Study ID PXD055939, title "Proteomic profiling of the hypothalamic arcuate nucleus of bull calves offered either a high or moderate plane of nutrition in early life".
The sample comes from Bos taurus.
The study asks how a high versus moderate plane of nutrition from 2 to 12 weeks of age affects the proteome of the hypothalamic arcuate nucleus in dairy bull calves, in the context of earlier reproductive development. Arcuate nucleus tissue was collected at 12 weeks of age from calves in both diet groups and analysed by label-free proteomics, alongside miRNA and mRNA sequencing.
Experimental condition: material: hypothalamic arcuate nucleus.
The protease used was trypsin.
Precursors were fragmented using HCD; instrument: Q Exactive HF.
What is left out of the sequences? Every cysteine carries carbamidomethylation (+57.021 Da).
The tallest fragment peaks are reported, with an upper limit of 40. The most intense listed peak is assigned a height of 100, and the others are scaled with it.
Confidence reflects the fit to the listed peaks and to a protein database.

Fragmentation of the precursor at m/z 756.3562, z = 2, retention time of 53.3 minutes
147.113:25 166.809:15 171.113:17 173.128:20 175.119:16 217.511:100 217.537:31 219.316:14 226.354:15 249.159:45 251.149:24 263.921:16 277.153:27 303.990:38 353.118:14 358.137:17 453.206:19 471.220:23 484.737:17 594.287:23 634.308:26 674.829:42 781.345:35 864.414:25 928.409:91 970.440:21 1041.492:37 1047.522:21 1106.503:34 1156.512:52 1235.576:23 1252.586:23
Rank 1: LGGQDIFM[+15.9949]TEEQK, secure, 99%
Molecular formula: C64H102N16O24S
Calculated monoisotopic mass: 1510.6974 Da
Error: +0.3 ppm
Matched intensity: 39%
Bonds covered: 7 of 12
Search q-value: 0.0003
Residues the ladder does not order: L1-G2, G3-Q4, T9-Q12
Peak annotations: 147.11 (y1), 171.11 (b2), 358.14 (int GGQD), 453.21 (b5-H2O), 471.22 (b5), 634.31 (y5), 781.35 (y6), 864.41 (y7-CH4SO), 928.41 (y7), 1041.49 (y8), 1156.51 (y9)